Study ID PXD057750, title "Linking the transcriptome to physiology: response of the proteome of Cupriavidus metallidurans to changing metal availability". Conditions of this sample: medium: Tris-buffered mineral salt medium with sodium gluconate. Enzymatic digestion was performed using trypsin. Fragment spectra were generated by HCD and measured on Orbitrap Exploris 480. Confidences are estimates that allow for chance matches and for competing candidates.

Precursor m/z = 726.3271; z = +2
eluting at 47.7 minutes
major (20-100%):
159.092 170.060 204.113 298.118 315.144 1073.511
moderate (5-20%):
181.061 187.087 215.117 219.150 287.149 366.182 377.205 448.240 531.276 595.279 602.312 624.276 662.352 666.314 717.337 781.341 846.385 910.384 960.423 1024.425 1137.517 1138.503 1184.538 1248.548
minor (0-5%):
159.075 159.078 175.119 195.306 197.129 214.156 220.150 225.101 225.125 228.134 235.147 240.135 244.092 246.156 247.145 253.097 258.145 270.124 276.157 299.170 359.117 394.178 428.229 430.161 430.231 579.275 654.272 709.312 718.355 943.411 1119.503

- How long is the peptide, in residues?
  Peptide length = 12 residues.

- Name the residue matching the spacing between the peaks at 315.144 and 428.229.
  The step is 113.085; leucine or isoleucine (L/I) has residue mass 113.084 and matches it.

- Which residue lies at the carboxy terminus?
  Lysine [K].

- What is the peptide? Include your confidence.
  WQLNEDAM[+15.9949]ATEK
Probability correct: 99%

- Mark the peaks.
  * 159.092 = imm W
* 298.118 = b2-NH3
* 315.144 = b2
* 1073.511 = y10-CH4SO
* 1137.517 = y10
* 960.423 = y9-CH4SO
* 1024.425 = y9
* 781.341 = y7
* 666.314 = y6
* 448.240 = y4
* 377.205 = y3
* 531.276 = y5-CH4SO
* 717.337 = y7-CH4SO
* 602.312 = y6-CH4SO
* 910.384 = y8
* 287.149 = a2
* 624.276 = y11-H2O++
* 1248.548 = y11-NH3
* 846.385 = y8-CH4SO
* 595.279 = y5
* 258.145 = y2-H2O
* 276.157 = y2
* 428.229 = b3
* 244.092 = NE internal
* 228.134 = LN internal
* 1119.503 = y10-H2O
* 430.231 = y4-H2O

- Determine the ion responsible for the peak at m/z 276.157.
  m/z 276.157 = y2; the last 2 residues (EK), charge 1+.

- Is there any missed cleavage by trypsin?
  The peptide contains none.

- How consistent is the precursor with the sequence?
  The m/z calculates to 726.3272, so the error is -0.1 ppm.